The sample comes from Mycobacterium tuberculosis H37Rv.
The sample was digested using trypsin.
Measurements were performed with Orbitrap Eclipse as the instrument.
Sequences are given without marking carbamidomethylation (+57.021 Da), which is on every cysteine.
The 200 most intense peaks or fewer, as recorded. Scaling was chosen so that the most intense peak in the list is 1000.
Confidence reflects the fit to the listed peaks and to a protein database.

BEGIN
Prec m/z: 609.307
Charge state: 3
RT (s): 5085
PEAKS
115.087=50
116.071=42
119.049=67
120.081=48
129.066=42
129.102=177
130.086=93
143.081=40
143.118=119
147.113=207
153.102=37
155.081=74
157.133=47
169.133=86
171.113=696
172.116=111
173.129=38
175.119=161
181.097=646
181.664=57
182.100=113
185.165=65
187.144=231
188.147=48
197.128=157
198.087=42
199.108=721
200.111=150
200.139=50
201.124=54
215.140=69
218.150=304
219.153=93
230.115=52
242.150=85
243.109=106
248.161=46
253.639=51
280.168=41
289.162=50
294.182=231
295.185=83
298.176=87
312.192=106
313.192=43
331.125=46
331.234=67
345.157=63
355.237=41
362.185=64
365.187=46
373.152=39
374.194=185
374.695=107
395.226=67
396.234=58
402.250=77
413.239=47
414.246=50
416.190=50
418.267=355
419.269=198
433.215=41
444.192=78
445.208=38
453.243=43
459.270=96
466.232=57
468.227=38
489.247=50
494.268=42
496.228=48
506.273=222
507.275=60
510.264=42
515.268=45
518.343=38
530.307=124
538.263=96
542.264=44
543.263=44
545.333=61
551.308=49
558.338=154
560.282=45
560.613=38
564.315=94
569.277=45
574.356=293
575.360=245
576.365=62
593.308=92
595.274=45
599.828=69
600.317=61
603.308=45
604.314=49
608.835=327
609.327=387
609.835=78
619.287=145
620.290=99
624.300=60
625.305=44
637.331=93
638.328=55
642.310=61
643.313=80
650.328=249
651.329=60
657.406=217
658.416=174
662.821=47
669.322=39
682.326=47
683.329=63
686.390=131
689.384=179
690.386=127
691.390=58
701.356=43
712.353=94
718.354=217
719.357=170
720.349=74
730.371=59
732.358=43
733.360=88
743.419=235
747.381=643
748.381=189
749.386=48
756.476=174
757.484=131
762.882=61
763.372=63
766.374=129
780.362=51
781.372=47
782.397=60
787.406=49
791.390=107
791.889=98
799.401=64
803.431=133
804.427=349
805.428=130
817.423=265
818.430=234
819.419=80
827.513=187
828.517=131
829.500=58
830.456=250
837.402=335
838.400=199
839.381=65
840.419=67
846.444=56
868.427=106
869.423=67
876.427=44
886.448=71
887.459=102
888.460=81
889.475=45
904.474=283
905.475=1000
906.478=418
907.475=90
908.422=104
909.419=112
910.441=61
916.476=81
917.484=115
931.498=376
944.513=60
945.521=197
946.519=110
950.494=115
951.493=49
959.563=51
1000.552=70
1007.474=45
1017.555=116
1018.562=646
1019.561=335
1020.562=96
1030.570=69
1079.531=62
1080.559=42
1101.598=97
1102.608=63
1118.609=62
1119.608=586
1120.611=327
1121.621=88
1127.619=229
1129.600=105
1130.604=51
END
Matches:
1. ATDIHVEALEPGSPAYR 0.90
Cleavages seen: 10 of 16 | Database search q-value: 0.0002 | Species: Mycobacterium tuberculosis | Residues the ladder does not order: A1-H5, P14-Y16
Peaks accounted for: [(175.119, "y1"), (506.273, "y4"), (253.639, "y4^2+"), (593.308, "y5"), (650.328, "y6"), (747.381, "y7"), (374.194, "y7^2+"), (876.427, "y8"), (538.263, "b5"), (637.331, "b6"), (766.374, "b7"), (837.402, "b8"), (950.494, "b9"), (1079.531, "b10"), (489.247, "y4-17"), (365.187, "y7-18^2+"), (155.081, "b2-18"), (510.264, "a5"), (603.308, "precursor-18^3+"), (374.695, "y7^2+ M+1"), (507.275, "y4 M+1"), (638.328, "b6 M+1"), (651.329, "y6 M+1"), (748.381, "y7 M+1"), (749.386, "y7 M+2"), (838.400, "b8 M+1"), (951.493, "b9 M+1")]
Another precursor seems to contribute: AAVLASGMPVTSGGVQLNR (3+, m/z 610.00): b2 143.081, b3 242.150, y2 289.162, b4 355.237, y3 402.250, y4 530.307, y7 743.419, y9 931.498, y10 1030.570, y11 1127.619